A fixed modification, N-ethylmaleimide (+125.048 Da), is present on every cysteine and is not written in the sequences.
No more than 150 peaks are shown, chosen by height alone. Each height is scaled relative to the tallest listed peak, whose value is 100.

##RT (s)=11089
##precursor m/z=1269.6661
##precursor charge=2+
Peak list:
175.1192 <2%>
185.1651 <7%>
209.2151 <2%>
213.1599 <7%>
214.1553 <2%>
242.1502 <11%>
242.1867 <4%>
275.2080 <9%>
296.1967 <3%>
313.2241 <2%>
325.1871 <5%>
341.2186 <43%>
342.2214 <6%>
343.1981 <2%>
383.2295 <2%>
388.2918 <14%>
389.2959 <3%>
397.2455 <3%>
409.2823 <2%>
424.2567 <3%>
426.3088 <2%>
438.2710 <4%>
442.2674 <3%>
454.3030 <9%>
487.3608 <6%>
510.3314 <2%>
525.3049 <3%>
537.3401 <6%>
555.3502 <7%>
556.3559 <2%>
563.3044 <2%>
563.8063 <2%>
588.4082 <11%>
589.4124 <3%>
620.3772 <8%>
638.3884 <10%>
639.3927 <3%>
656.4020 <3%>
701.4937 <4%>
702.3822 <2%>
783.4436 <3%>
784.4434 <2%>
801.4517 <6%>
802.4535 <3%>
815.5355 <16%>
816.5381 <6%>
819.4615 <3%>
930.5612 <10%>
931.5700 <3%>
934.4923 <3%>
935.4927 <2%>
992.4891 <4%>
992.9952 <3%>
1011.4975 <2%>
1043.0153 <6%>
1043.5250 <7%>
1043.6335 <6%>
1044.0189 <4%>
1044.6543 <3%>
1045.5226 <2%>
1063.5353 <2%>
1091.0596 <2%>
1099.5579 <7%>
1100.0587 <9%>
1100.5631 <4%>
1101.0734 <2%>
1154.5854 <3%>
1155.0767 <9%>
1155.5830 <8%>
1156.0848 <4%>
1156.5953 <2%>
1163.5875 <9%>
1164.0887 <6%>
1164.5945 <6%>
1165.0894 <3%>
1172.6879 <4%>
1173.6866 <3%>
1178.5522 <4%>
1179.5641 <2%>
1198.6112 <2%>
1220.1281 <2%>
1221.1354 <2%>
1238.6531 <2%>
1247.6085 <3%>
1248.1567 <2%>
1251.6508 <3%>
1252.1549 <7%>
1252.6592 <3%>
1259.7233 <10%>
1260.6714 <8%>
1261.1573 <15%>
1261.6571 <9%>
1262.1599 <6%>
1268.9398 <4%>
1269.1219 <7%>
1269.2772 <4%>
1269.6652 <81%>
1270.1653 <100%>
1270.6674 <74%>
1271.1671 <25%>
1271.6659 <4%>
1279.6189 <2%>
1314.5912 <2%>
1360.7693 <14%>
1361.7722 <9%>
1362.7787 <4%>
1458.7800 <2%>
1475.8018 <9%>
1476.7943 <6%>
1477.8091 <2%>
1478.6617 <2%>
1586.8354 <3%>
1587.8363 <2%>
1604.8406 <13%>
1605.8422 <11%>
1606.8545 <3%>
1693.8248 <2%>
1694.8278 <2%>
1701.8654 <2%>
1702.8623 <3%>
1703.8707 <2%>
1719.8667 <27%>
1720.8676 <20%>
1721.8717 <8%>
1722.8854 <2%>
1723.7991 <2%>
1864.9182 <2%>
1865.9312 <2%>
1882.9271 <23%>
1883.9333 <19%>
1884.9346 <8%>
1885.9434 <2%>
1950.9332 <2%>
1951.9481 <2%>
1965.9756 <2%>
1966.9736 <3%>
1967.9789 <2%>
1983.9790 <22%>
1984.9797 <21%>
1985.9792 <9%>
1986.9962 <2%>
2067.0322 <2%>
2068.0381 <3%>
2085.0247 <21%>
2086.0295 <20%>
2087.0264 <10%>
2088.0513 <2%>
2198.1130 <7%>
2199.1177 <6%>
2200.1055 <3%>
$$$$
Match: VLQLTTYDEDTSELDNLTVLKK, 99%
Chemical formula: C111H184N26O41 | Precursor mass error: +2.5 ppm | Matched intensity: 89% | Bond coverage: 19 of 21 | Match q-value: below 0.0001 | Precursor neutral mass: 2537.318 Da
Assignments:
185.1651,a2
213.1599,b2
214.1553,int LQ-CO
242.1502,int LQ
242.1867,int LK
275.2080,y2
313.2241,a3
325.1871,int QLT-H2O
341.2186,b3
342.2214,b3 isotope
343.1981,int QLT
388.2918,y3
389.2959,y3 isotope
426.3088,a4
454.3030,b4
487.3608,y4
537.3401,b5-H2O
555.3502,b5
556.3559,b5 isotope
588.4082,y5
589.4124,y5 isotope
638.3884,b6-H2O
639.3927,b6-H2O isotope
656.4020,b6
701.4937,y6
801.4517,b7-H2O
802.4535,b7-H2O isotope
815.5355,y7
816.5381,y7 isotope
819.4615,b7
930.5612,y8
931.5700,y8 isotope
934.4923,b8
935.4927,b8 isotope
992.4891,y17^2+
992.9952,y17^2+ isotope
1043.0153,y18^2+
1043.5250,y18^2+ isotope
1044.0189,y18^2+ 2nd isotope
1045.5226,b9-H2O
1063.5353,b9
1099.5579,y19^2+
1100.0587,y19^2+ isotope
1100.5631,y19^2+ 2nd isotope
1101.0734,y19^2+ 3rd isotope
1154.5854,y20-H2O^2+
1155.0767,y20-NH3^2+
1155.5830,y20-NH3^2+ isotope
1156.0848,y20-NH3^2+ 2nd isotope
1156.5953,y20-NH3^2+ 3rd isotope
1163.5875,y20^2+
1164.0887,y20^2+ isotope
1164.5945,y20^2+ 2nd isotope
1165.0894,y20^2+ 3rd isotope
1172.6879,y10
1173.6866,y10 isotope
1178.5522,b10
1179.5641,b10 isotope
1220.1281,y21^2+
1259.7233,y11
1261.1573,precursor-NH3^2+
1261.6571,precursor-NH3^2+ isotope
1262.1599,precursor-NH3^2+ 2nd isotope
1269.6652,precursor^2+
1270.1653,precursor^2+ isotope
1270.6674,precursor^2+ 2nd isotope
1271.1671,precursor^2+ 3rd isotope
1360.7693,y12
1361.7722,y12 isotope
1362.7787,y12 2nd isotope
1458.7800,y13-NH3
1475.8018,y13
1476.7943,y13 isotope
1477.8091,y13 2nd isotope
1478.6617,b13-NH3
1586.8354,y14-H2O
1587.8363,y14-H2O isotope
1604.8406,y14
1605.8422,y14 isotope
1606.8545,y14 2nd isotope
1701.8654,y15-H2O
1702.8623,y15-H2O isotope
1703.8707,y15-H2O 2nd isotope
1719.8667,y15
1720.8676,y15 isotope
1721.8717,y15 2nd isotope
1722.8854,y15 3rd isotope
1723.7991,b15
1864.9182,y16-H2O
1865.9312,y16-H2O isotope
1882.9271,y16
1883.9333,y16 isotope
1884.9346,y16 2nd isotope
1885.9434,y16 3rd isotope
1950.9332,b17
1951.9481,b17 isotope
1965.9756,y17-H2O
1966.9736,y17-H2O isotope
1967.9789,y17-H2O 2nd isotope
1983.9790,y17
1984.9797,y17 isotope
1985.9792,y17 2nd isotope
1986.9962,y17 3rd isotope
2067.0322,y18-H2O
2068.0381,y18-H2O isotope
2085.0247,y18
2086.0295,y18 isotope
2087.0264,y18 2nd isotope
2198.1130,y19
2199.1177,y19 isotope
2200.1055,y19 2nd isotope

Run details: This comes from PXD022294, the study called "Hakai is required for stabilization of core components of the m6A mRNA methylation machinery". Sampled organism(s): Drosophila melanogaster. Recorded for this sample: strain: S2R+; material: cells; genotype: control knockdown (lacZ dsRNA). The proteins underwent trypsin digestion. For these measurements the instrument was Q Exactive Plus and fragmentation was done by HCD.